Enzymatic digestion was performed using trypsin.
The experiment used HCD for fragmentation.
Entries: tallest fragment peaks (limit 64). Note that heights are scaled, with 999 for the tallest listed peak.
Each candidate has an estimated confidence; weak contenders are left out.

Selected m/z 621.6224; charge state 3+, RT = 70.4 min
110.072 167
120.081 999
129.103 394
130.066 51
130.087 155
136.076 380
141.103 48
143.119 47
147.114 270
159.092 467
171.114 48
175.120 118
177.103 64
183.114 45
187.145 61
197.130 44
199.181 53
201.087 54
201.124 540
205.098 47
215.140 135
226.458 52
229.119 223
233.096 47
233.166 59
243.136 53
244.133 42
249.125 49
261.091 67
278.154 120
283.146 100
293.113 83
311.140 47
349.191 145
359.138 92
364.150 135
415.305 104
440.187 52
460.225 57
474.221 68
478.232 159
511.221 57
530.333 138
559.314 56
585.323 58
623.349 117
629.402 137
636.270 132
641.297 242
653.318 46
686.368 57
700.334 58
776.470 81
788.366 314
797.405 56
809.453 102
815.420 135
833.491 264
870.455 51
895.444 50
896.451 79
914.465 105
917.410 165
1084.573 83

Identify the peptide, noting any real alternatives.
DLIKDTEMEFYEAMK (0.99)

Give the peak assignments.
147.114: y1 | 278.154: y2 | 349.191: y3 | 478.232: y4 | 641.297: y5 | 788.366: y6 | 917.410: y7 | 229.119: b2 | 585.323: b5 | 686.368: b6 | 815.420: b7 | 129.103: y1-H2O | 130.087: y1-NH3 | 460.225: y4-H2O | 797.405: b7-H2O | 201.124: a2 | 201.087: internal EA | 233.096: internal EM-CO | 261.091: internal EM | 283.146: internal FY-CO | 293.113: internal YE | 311.140: internal FY | 364.150: internal YEA | 474.221: internal KDTE | 511.221: internal FYEA | 120.081: F immonium | 136.076: Y immonium

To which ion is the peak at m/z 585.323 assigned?
The signal at m/z 585.323 corresponds to b5, namely the first 5 residues (DLIKD), charge 1+.

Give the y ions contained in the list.
y1, y2, y3, y4, y5, y6 and y7.

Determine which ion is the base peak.
The ion F immonium accounts for m/z 120.081: the immonium ion of phenylalanine.